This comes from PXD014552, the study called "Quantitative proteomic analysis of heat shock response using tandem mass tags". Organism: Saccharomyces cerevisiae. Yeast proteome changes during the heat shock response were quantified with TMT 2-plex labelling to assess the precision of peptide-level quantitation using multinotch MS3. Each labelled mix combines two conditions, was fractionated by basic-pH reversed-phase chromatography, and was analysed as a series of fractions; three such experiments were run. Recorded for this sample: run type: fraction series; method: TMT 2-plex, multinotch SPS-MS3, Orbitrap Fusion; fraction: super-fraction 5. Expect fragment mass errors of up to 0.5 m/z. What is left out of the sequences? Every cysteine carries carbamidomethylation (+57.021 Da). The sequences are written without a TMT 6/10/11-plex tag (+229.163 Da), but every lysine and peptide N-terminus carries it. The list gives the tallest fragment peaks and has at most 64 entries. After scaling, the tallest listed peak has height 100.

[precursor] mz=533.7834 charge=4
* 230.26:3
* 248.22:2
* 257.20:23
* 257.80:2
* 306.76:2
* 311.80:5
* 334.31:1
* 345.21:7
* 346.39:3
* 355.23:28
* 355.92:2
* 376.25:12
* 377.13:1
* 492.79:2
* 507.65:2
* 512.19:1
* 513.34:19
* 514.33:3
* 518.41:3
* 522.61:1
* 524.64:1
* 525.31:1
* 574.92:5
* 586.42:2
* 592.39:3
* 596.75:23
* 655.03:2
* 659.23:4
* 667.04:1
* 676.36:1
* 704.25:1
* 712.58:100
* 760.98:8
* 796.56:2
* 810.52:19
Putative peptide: DARYNWICDPVHK - 99%
Modified residues: only the fixed ones | Calculated mass: 2131.1039 Da | Matched intensity: 85% | Bond coverage: 7 of 12 | Protein: Large ribosomal subunit protein eL15A (RPL15A, P05748) | Location: 145-157 | Species: Saccharomyces cerevisiae | Order not fixed by the main ion series: A2-W6, C8-D9
Annotated peaks:
  257.20 y2^2+
  345.21 b1
  355.23 y4^2+
  376.25 y1
  377.13 y1 M+1
  513.34 y2
  514.33 y2 M+1
  518.41 b6^2+
  574.92 b7^2+
  596.75 y12^3+
  712.58 b9^2+
  760.98 b10^2+
  810.52 b11^2+